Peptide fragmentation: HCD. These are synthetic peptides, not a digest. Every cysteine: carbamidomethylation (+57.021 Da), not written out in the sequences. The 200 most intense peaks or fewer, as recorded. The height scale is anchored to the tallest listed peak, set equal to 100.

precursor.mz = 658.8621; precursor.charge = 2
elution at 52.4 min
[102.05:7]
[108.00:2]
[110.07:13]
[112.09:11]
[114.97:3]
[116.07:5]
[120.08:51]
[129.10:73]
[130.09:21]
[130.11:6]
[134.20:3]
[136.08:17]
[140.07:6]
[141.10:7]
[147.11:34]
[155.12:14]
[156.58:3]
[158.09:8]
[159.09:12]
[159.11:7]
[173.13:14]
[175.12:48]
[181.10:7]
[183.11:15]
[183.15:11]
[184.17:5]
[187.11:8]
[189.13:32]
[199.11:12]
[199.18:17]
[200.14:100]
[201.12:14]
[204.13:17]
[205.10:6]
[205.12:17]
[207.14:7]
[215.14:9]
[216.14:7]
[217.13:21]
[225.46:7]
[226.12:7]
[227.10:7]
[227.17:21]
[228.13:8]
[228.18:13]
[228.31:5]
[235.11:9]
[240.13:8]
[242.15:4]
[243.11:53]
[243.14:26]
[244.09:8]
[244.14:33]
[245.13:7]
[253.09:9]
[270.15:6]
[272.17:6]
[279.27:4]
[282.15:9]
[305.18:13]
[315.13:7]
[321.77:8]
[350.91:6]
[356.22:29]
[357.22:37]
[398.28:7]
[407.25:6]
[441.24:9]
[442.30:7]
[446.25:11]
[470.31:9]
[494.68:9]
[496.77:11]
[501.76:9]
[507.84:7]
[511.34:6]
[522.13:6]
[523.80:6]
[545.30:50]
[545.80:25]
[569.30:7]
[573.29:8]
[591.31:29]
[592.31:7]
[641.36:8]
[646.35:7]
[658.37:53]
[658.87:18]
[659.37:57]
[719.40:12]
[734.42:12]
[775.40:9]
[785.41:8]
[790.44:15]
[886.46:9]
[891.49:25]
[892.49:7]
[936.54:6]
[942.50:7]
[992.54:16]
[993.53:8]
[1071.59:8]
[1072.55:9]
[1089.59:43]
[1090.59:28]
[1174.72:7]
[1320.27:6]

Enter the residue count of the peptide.
Its length is 13 residues.

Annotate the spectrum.
* 147.11 = y1 +K
* 204.13 = y2 +G
* 305.18 = y3 +T
* 591.31 = y6 +GTQ
* 719.40 = y7 +K
* 790.44 = y8 +A
* 891.49 = y9 +T
* 446.25 = y9 2+
* 992.54 = y10 +T
* 496.77 = y10 2+
* 1089.59 = y11 +P
* 545.30 = y11 2+
* 228.13 = b2 +NL
* 129.10 = y1-H2O
* 130.09 = y1-NH3
* 187.11 = y2-NH3
* 573.29 = y6-H2O
* 1071.59 = y11-H2O
* 1072.55 = y11-NH3
* 200.14 = a2
* 130.11 = y1-H2O iso1
* 545.80 = y11 2+ iso1
* 592.31 = y6 iso1
* 1090.59 = y11 iso1

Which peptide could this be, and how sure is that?
#1 NLPTTAKGTQTGK - firm

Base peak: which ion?
The m/z 200.14 peak is a2, meaning the first 2 residues (NL), charge 1+, minus CO.